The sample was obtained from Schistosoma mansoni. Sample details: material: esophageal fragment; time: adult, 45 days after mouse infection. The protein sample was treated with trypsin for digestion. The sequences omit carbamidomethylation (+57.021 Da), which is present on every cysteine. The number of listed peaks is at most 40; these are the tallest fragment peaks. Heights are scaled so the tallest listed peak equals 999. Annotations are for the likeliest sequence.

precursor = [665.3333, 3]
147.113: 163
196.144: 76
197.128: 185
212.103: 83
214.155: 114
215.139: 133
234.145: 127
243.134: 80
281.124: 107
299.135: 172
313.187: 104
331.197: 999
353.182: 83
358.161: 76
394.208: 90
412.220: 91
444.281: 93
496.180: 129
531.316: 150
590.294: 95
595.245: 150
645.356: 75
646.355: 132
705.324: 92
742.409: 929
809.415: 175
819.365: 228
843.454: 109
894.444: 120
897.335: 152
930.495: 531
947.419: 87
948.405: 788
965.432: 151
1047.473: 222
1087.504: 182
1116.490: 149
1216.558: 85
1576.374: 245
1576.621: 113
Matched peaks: 147.113 (y1); 234.145 (y2); 331.197 (y3); 444.281 (y4); 531.316 (y5); 645.356 (y6); 742.409 (y7); 843.454 (y8); 930.495 (y9); 965.432 (b8); 313.187 (y3-H2O); 353.182 (b3-H2O); 590.294 (b5-NH3); 705.324 (b6-NH3); 819.365 (b7-NH3); 947.419 (b8-H2O); 948.405 (b8-NH3); 1047.473 (b9-NH3); 214.155 (a2); 212.103 (int(PN)); 215.139 (int(LE-CO)); 243.134 (int(LE)); 281.124 (int(PNS-H2O)); 299.135 (int(PNS)); 412.220 (int(PNSL)); 496.180 (int(HDNE))
Likeliest peptide: QLEVHDNEVSTPNSLPSK [99%]
Modified residues: none | Elemental formula: C84H136N24O32 | Calculated monoisotopic mass: 1992.9752 Da | Matched intensity: 75% | Cleavages seen: 10 of 17 | Measured neutral mass: 1992.978 Da | Order not fixed by the main ion series: Q1-E8